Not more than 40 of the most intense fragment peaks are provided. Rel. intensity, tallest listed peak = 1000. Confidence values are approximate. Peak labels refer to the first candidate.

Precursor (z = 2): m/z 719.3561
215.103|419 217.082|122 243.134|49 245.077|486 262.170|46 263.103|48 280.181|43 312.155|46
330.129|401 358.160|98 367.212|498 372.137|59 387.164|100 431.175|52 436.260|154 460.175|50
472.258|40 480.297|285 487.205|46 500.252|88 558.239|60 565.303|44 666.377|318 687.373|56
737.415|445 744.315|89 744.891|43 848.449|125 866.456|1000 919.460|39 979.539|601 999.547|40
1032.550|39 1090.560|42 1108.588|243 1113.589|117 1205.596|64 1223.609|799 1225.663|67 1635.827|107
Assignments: 215.103 (b2); 217.082 (int. SE); 243.134 (int. EI); 245.077 (int. DE); 262.170 (y2-18); 280.181 (y2); 330.129 (b3); 358.160 (int. DEI); 367.212 (y3); 387.164 (int. EAW); 480.297 (y4); 487.205 (int. DEIE); 500.252 (int. IEAW); 666.377 (y5); 737.415 (y6); 848.449 (y7-18); 866.456 (y7); 979.539 (y8); 1108.588 (y9); 1205.596 (y10-18); 1223.609 (y10)
Candidates:
1. DVDEIEAWISEK[Label:2H(4)], probability 99%
Formula: C63H92[2H]4N14O24 | Calculated mass: 1436.6973 Da | Precursor error: +0.2 ppm | Matched intensity: 84% | Protein: Spectrin alpha chain, non-erythrocytic 1 (SPTAN1, Q13813) | Location: 1559-1570 | Observed mass: 1436.698 Da

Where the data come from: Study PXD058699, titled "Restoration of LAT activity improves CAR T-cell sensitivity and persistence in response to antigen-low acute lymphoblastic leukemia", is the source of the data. Sample organism: Homo sapiens. The peptides result from digestion with trypsin. For these measurements the instrument was Q Exactive HF-X. Fragments with a clear isotope pattern were recalculated as singly charged ions.